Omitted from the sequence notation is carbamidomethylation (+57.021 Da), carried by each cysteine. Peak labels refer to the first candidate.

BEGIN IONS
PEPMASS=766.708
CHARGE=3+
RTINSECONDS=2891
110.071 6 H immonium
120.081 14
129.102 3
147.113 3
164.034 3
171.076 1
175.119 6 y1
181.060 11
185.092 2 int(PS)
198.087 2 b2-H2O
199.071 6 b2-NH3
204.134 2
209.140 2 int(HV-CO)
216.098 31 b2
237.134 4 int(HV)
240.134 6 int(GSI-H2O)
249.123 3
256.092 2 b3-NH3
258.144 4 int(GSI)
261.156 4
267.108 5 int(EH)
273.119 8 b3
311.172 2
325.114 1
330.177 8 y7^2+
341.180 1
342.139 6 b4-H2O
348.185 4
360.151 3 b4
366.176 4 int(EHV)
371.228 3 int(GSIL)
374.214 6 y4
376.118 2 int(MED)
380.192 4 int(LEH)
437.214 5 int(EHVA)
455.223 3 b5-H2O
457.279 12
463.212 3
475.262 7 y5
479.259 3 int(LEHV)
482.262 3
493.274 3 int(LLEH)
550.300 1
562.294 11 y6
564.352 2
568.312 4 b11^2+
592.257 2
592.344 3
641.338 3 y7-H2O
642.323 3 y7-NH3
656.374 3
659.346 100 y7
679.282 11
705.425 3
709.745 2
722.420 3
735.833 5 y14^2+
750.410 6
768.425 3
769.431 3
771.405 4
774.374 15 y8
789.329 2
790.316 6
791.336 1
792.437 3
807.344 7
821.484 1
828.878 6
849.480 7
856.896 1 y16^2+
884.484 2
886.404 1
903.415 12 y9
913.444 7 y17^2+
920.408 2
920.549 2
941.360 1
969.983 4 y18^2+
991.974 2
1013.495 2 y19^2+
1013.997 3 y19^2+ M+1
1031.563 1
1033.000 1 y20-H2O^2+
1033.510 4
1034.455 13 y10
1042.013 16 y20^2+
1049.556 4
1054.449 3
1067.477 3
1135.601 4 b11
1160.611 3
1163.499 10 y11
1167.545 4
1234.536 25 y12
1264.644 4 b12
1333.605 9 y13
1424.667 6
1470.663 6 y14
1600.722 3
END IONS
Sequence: SQGSILLEHVAEMEDPSTGAAR
Conf.: 99%
Formula: C95H156N28O36S | Source protein: Hexokinase-3 (HK3, P52790) | Residues: 343-364 | Taxon: Homo sapiens | Neutral mass: 2297.102 Da

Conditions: This sample is of Homo sapiens origin. Fragmentation mode: HCD.